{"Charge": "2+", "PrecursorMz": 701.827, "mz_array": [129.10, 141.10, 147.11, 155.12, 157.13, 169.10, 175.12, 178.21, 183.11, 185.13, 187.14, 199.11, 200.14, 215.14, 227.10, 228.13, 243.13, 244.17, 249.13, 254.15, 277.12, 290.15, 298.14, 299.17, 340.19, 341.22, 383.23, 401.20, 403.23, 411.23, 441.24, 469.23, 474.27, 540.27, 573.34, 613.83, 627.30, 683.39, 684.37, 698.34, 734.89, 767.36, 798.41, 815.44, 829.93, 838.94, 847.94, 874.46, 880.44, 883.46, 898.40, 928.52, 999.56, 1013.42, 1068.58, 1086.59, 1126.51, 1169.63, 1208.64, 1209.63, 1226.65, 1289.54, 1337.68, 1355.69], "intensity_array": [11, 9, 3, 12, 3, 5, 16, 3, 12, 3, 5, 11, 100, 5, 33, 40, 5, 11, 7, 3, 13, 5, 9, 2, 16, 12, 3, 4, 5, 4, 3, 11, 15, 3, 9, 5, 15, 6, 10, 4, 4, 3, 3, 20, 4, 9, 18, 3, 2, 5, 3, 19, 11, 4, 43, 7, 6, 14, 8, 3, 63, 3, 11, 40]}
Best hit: unidentified
Measured neutral mass: 1401.639 Da

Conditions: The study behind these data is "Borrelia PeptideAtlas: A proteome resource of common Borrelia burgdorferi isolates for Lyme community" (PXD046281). The sample was taken from Borreliella burgdorferi. Sample details: run type: fraction series; strain: B31-5A4; extract: total proteome, high pH reversed-phase fractionation; fraction: fraction 2.